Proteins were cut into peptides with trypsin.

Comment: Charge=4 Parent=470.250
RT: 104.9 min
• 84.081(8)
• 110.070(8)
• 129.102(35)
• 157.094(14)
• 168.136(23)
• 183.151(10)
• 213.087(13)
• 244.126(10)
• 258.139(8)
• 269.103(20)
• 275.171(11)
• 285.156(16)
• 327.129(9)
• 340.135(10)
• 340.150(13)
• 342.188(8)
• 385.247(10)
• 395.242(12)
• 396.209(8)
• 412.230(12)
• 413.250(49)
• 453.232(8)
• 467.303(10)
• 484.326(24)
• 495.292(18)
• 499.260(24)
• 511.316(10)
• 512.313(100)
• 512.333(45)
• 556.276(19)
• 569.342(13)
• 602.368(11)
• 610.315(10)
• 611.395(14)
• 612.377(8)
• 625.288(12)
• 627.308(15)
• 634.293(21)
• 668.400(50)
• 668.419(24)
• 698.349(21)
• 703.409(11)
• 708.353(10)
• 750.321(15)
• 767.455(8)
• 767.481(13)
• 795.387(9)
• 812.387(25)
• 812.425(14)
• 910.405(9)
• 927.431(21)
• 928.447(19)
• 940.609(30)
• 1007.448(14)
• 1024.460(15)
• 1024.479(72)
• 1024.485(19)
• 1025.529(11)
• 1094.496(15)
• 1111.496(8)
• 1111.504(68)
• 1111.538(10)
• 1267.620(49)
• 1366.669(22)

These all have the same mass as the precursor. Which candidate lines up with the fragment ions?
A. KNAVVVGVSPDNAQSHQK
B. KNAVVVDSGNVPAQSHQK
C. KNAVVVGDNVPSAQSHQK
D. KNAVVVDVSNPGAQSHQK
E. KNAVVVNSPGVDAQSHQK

The answer is A. The counts of b and y ions that match are 18 for A, 12 for B, 12 for C, 11 for D and 11 for E.

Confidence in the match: almost certain, 99%
Annotated peaks:
mz,ion
84.081,imm(K-NH3)
110.070,imm(H)
129.102,y1-H2O+
157.094,internal-VG
213.087,internal-PD
244.126,internal-GVS
258.139,y2-NH3+
275.171,y2+
285.156,internal-NAV
327.129,internal-PDN
395.242,b4-H2O+
396.209,b4-NH3+
412.230,y3+
413.250,b4+
484.326,a5+
495.292,b5-NH3+
499.260,y4+
512.313,b5+
556.276,y10++
610.315,y5-NH3+
611.395,b6+
625.288,y12-H2O++
627.308,y5+
634.293,y12++
668.400,b7+
698.349,y6+
767.481,b8+
795.387,y7-NH3+
812.387,y7+
910.405,y8-NH3+
927.431,y8+
928.447,y8+ iso1
1007.448,y9-NH3+
1024.479,y9+
1094.496,y10-NH3+
1111.504,y10+
1267.620,y12+
1366.669,y13+